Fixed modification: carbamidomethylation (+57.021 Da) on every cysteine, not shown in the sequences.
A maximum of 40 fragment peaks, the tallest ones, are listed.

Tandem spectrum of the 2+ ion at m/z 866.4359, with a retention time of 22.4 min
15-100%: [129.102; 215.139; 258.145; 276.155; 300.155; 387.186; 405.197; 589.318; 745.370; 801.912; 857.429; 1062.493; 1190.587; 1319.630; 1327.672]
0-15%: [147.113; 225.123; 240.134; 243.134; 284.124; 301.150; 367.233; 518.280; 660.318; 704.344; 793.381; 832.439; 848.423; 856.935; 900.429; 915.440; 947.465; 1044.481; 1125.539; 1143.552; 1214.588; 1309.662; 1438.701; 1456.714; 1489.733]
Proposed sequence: ELGLEKDDKDAIEEK 99%
PTMs: none; Molecular formula: C73H122N18O30; Calculated mass: 1730.8574 Da; Mass error: -0.1 ppm; Source protein: Lon protease homolog, mitochondrial (LONP1, P36776); Species: Homo sapiens; Order not fixed by the main ion series: none
What each peak is:
* 129.102 = y1-H2O
* 147.113 = y1
* 215.139 = a2
* 225.123 = b2-H2O
* 243.134 = b2
* 258.145 = y2-H2O
* 276.155 = y2
* 300.155 = b3
* 387.186 = y3-H2O
* 405.197 = y3
* 518.280 = y4
* 589.318 = y5
* 660.318 = y11++
* 704.344 = y6
* 745.370 = y13++
* 793.381 = b14++
* 801.912 = y14++
* 832.439 = y7
* 857.429 = parent-H2O++
* 900.429 = b8
* 947.465 = y8
* 1044.481 = y9-H2O
* 1062.493 = y9
* 1125.539 = b10-H2O
* 1143.552 = b10
* 1190.587 = y10
* 1214.588 = b11
* 1309.662 = b12-H2O
* 1319.630 = y11
* 1327.672 = b12
* 1438.701 = b13-H2O
* 1456.714 = b13
* 1489.733 = y13

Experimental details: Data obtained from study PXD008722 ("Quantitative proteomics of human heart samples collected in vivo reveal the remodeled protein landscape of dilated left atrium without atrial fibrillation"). This sample is of Homo sapiens origin. Recorded for this sample: material: right atrium biopsy; clinical group: mitral valve regurgitation; fraction: 4. Enzyme: trypsin. Instrument used: Q Exactive. Fragmentation used: HCD.